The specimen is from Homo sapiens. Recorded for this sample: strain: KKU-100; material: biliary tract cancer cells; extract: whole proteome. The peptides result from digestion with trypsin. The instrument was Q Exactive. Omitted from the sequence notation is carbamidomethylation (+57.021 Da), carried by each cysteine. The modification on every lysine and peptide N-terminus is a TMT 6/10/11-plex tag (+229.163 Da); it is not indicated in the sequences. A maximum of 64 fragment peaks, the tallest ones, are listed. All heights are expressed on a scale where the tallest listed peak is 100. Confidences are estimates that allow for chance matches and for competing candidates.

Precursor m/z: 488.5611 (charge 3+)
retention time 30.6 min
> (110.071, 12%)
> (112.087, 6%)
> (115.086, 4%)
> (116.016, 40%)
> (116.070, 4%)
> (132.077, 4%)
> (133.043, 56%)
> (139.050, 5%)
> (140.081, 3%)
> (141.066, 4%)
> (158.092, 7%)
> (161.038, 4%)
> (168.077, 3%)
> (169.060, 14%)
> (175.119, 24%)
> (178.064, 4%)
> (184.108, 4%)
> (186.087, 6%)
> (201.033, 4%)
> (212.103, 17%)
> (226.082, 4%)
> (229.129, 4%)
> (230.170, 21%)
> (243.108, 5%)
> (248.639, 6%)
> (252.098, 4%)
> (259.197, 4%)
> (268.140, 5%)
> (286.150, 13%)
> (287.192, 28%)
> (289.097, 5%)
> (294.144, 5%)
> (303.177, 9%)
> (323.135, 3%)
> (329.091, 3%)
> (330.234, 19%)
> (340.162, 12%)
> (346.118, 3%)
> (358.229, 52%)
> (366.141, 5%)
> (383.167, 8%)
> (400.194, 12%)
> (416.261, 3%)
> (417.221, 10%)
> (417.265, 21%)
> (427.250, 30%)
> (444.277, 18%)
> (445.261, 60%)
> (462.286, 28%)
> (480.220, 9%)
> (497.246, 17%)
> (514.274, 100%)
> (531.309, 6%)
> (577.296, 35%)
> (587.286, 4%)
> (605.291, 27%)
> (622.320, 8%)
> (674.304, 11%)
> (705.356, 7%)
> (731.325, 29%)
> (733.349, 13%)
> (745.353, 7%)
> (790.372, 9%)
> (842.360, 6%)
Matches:
- GASCQGCPNQR, 99%
PTMs: only the fixed ones; Monoisotopic mass: 1462.6608 Da; Backbone bonds with an ion: 10 of 10; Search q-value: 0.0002; Protein: Cytosolic Fe-S cluster assembly factor NUBP1 (NUBP1, P53384); Residues: 19-29; Taxon: Homo sapiens; Measured neutral mass: 1462.661 Da
Ion assignments: 514.274 y4+ | 445.261 b3+ | 133.043 imm C(cam) | 358.229 b2+ | 577.296 a4+ | 427.250 b3-H2O+ | 731.325 y6+ | 287.192 b1+ | 605.291 b4+ | 175.119 y1+ | 230.170 cleaved tag | 417.265 a3+ | 330.234 a2+ | 212.103 PN internal | 497.246 y4-NH3+ | 733.349 b5+ | 286.150 y2-NH3+ | 400.194 y3-NH3+ | 340.162 PNQ internal | 674.304 y5+ | 417.221 y3+ | 303.177 y2+ | 790.372 b6+ | 158.092 y1-NH3+ | 705.356 a5+ | 186.087 QG internal | 112.087 imm R-NH3 | 842.360 y7-NH3+ | 243.108 NQ internal | 289.097 CQ internal | 259.197 a1+ | 587.286 b4-H2O+ | 184.108 PN-CO internal | 346.118 CQG internal